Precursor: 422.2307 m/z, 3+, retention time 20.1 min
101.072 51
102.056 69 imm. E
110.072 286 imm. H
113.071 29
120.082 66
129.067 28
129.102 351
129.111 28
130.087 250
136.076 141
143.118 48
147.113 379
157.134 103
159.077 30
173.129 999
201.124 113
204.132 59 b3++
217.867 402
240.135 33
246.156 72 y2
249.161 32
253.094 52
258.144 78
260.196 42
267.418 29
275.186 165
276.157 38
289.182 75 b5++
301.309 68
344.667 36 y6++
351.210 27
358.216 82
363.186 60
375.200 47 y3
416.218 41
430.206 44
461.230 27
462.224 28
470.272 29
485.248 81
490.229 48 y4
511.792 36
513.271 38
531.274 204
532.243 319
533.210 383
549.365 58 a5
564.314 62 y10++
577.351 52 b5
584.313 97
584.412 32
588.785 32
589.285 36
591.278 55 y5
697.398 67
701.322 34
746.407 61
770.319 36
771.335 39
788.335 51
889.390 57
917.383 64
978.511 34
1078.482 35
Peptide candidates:
1. HLRAVPTDEAR: very likely
Modifications: none
Theoretical neutral mass: 1263.6684 Da
Mass error: +1.5 ppm

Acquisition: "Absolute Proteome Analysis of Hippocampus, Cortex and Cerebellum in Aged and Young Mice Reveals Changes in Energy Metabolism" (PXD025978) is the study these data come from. The sample derives from Mus musculus. Conditions of this sample: strain: C57BL/10J; extract: SDS lysate, MED FASP LysC and trypsin digest. The digest was prepared with trypsin. Precursors were fragmented using HCD; instrument: Q Exactive HF.